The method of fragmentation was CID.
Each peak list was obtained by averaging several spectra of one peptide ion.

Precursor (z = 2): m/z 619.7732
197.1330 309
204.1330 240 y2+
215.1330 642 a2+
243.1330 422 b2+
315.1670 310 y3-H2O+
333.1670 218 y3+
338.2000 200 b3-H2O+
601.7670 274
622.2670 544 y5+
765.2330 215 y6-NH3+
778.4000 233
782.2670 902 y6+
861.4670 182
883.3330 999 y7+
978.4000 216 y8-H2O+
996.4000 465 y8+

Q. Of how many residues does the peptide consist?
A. Residues: 10.

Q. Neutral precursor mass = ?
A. The m/z less the proton mass (1.00728), all multiplied by 2, is 1237.532 Da.

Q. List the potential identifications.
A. ELLTC[Carbamidomethyl]C[Carbamidomethyl]EEGK
Conf.: firm, 99%

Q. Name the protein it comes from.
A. Kalirin (Kalrn, P97924), residues 1400 to 1409 (not unique: other genes encoding it, 1).

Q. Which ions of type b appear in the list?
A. b2.

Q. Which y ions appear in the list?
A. y2, y3, y5, y6, y7 and y8.

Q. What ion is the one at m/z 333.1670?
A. The identity of the m/z 333.1670 peak is y3+: the last 3 residues (EGK), charge 1+.